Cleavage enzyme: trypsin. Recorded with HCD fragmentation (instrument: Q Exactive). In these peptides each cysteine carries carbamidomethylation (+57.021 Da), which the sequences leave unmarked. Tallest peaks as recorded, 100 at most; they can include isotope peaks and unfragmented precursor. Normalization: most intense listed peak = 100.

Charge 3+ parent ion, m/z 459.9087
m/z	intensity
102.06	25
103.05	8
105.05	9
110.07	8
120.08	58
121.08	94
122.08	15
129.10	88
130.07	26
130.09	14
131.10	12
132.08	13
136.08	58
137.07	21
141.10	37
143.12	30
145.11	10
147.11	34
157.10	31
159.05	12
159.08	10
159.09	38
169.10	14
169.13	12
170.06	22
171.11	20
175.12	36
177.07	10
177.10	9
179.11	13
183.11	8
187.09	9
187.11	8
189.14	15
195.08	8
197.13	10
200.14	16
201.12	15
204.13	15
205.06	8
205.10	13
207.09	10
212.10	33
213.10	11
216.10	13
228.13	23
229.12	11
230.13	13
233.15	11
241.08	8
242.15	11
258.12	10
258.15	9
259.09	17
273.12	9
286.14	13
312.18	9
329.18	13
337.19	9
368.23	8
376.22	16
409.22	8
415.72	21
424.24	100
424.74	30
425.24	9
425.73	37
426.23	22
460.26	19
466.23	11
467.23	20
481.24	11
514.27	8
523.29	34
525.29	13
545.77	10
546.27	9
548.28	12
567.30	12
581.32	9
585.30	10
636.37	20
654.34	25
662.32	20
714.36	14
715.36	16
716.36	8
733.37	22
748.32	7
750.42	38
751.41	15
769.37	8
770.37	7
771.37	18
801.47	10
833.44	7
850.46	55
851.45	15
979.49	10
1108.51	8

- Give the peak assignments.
  102.06: imm E
110.07: imm H
143.12: a2+
171.11: b2+
175.12: y1+
312.18: y2+
425.73: y7++
426.23: y7++ isotope
481.24: y8-H2O++
525.29: y4+
545.77: y9-H2O++
546.27: y9-H2O++ isotope
654.34: y5+
833.44: y7-NH3+
850.46: y7+
979.49: y8+

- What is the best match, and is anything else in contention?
  IGVEEPVENVHR
Conf.: 0.99

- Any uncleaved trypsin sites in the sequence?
  None were missed.

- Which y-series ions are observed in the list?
  y1, y2, y4, y5, y7 and y8.

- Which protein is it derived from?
  Small ribosomal subunit protein uS10 domain-containing protein (LOC112291002, A0A2K1JGQ5), residues 10 to 21.

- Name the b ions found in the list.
  b2.